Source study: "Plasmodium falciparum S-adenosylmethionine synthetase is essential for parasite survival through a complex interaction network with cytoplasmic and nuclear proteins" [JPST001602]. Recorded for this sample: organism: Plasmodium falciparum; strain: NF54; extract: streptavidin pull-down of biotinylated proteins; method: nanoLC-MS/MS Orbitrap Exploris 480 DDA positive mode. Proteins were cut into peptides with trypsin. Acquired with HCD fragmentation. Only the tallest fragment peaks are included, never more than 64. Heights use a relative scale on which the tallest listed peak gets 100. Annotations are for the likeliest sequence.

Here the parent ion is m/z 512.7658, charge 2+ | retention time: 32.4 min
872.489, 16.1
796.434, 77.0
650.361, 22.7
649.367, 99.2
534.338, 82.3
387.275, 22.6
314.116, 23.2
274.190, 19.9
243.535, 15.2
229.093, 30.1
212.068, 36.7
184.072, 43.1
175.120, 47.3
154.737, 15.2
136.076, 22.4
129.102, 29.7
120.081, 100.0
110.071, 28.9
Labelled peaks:
m/z 175.120: y1 +R
m/z 274.190: y2 +V
m/z 387.275: y3 +L
m/z 534.338: y4 +F
m/z 649.367: y5 +D
m/z 796.434: y6 +F
m/z 229.093: b2 +NN
m/z 212.068: b2-NH3
m/z 120.081: immonium F
Plausible peptides:
1. NNFDFLVR: confident
Modified residues: none
Cleavages seen: 6 of 7
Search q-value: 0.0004